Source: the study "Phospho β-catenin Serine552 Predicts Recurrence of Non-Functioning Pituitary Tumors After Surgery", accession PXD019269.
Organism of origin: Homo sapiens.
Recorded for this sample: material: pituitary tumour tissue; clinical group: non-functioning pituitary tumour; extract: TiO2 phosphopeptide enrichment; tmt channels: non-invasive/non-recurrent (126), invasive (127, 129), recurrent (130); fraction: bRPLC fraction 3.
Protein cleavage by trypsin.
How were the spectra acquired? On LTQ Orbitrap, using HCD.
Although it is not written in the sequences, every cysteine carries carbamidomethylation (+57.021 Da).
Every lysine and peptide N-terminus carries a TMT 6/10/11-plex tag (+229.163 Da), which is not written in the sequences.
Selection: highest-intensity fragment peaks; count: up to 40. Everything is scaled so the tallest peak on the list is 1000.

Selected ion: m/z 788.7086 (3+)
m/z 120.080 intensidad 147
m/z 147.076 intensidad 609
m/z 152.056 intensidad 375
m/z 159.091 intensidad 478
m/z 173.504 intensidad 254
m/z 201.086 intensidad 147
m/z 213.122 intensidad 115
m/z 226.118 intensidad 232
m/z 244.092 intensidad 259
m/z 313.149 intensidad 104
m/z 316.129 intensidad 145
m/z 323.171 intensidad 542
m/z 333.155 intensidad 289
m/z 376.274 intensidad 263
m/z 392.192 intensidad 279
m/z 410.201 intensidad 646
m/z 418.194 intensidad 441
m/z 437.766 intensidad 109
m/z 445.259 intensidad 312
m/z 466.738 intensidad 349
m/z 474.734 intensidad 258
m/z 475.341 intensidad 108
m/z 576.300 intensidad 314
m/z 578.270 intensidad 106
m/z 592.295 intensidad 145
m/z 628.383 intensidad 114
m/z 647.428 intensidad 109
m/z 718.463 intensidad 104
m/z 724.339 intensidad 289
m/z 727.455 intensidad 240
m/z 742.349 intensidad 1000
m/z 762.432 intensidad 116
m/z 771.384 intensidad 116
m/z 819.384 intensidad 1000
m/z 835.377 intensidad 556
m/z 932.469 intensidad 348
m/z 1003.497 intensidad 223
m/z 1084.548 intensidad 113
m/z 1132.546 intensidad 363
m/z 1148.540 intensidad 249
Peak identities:
742.349,y6
410.201,PPQS internal
147.076,y1
835.377,b6
323.171,PPQ internal
159.091,imm. W
445.259,b3
333.155,y2
724.339,y6-H2O
1148.540,b9
120.080,imm. F
316.129,y2-NH3
592.295,b4
771.384,b6-CH4SO
1084.548,b9-CH4SO
313.149,PQS internal
Top candidate: GSAM[+15.9949]QDLAEVNNFPPQSWQ - 90%
PTMs: oxidation on M4
Mass error: -0.6 ppm
Matched intensity: 48%
Backbone bonds with an ion: 7 of 18
Neutral mass: 2363.104 Da
Stretches of unproven order: G1-A3, Q5-D6, L7-E9, V10-F13, P14-S17